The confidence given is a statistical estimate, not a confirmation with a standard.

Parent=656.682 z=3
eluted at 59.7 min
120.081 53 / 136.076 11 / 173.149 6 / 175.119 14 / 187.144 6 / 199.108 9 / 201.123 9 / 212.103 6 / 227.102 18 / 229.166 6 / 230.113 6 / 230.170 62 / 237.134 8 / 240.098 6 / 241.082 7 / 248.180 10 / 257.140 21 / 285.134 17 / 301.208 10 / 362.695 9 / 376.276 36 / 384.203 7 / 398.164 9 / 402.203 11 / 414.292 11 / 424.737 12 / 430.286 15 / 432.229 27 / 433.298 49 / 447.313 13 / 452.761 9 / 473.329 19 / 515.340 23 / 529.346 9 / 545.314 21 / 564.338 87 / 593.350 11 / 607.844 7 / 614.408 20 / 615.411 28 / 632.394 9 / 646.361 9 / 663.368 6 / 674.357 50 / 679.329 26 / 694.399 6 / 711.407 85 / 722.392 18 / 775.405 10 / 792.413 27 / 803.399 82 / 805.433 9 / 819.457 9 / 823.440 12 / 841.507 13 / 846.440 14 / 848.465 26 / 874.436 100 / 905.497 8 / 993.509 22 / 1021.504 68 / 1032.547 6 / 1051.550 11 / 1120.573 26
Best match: (tmt)-SDLEEAFVHFMGK(tmt) - 0.99
Calculated monoisotopic mass: 1967.0228 Da
Backbone bonds with an ion: 11 of 12
Source protein: ADP-dependent glucokinase (Adpgk, G3V784)
Neutral mass: 1967.024 Da
Residues whose order the peaks leave open: S1-D2
Matched peaks:
y1: 376.276
y2: 433.298
y3: 564.338
y4: 711.407
y5: 848.465
y5^2+: 424.737
b2: 432.229
b3: 545.314
b4: 674.357
b5: 803.399
b6: 874.436
b7: 1021.504
b8: 1120.573
a4: 646.361
a5: 775.405
a6: 846.440
a7: 993.509
internal VH: 237.134
internal HF-28: 257.140
internal HF: 285.134
internal FVH: 384.203
imm(F): 120.081
tag ion: 230.170

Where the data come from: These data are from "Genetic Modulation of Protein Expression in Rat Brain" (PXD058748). The origin of the sample is Rattus norvegicus. The sample: material: whole brain. Protease: trypsin. Note that the data were acquired on Orbitrap Fusion with HCD fragmentation.